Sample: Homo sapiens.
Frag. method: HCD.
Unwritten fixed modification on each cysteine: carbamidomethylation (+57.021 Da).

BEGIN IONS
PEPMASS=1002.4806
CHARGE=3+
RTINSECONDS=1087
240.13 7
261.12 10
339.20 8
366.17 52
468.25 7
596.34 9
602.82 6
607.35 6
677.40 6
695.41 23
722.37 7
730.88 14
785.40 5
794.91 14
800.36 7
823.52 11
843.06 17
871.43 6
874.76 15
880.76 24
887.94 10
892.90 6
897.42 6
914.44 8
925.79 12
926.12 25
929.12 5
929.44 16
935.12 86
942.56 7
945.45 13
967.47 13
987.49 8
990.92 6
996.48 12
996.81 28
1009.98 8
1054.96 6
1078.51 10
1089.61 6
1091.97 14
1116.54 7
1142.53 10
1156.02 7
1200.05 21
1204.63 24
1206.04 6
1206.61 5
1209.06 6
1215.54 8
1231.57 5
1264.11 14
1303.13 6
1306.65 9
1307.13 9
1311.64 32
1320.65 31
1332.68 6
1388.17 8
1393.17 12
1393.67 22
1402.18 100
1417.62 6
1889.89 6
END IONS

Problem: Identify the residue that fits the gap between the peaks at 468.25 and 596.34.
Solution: For a gap of 128.09, the match is lysine (K), with residue mass 128.09.

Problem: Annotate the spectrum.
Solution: 366.17 -> y3 | 607.35 -> y5 | 722.37 -> y6 | 987.49 -> y8 | 1116.54 -> y9 | 1231.57 -> y10 | 1417.62 -> y12 | 1091.97 -> y18^2 | 1156.02 -> y19^2 | 240.13 -> b2 | 339.20 -> b3 | 468.25 -> b4 | 596.34 -> b5 | 695.41 -> b6 | 1089.61 -> b9 | 1204.63 -> b10 | 602.82 -> b10^2 | 1332.68 -> b11 | 730.88 -> b12^2 | 794.91 -> b13^2 | 887.94 -> b15^2 | 1889.89 -> b16 | 945.45 -> b16^2 | 1009.98 -> b17^2 | 1078.51 -> b18^2 | 1142.53 -> b19^2 | 1200.05 -> b20^2 | 1264.11 -> b21^2 | 1320.65 -> b22^2 | 1402.18 -> b23^2 | 892.90 -> y15-17^2 | 677.40 -> b6-18 | 942.56 -> b8-18 | 1311.64 -> b22-18^2 | 1393.17 -> b23-18^2 | 1393.67 -> b23-17^2 | 996.48 -> precursor-18^3 | 996.81 -> precursor-17^3 | 261.12 -> int YP

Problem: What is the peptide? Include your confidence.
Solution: [Gln->pyro-Glu]-QKVEKVKHEDQQQGEDEHQDKIYPS - high

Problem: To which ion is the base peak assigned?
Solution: What appears at m/z 1402.18 is b23^2, namely the first 23 residues (QKVEKVKHEDQQQGEDEHQDKIY), charge 2+.